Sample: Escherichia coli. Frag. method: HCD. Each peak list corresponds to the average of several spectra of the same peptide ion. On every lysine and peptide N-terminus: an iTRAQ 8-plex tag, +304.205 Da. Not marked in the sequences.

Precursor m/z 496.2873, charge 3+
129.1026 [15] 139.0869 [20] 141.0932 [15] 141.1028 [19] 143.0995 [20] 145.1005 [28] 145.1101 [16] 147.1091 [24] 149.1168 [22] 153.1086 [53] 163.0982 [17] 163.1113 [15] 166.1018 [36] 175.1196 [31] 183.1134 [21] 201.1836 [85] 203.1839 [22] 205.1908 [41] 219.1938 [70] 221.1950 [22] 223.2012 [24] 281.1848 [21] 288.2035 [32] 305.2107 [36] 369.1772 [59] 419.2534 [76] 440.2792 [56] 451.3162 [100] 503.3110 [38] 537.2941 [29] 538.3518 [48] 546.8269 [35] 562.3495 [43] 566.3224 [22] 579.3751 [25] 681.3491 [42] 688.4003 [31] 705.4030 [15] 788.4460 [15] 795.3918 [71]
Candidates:
* NFDNIQK (firm)
Formula: C52[13C]14H107N17[15N]2O19
Calculated monoisotopic mass: 1485.8401 Da
Protein: Respiratory nitrate reductase 1 beta chain (narH, P11349)
Order not fixed by the main ion series: none
Peak labels:
  451.3162 y1
  579.3751 y2
  419.2534 b1
  566.3224 b2
  681.3491 b3
  795.3918 b4
  562.3495 y2-NH3
  305.2107 cleaved tag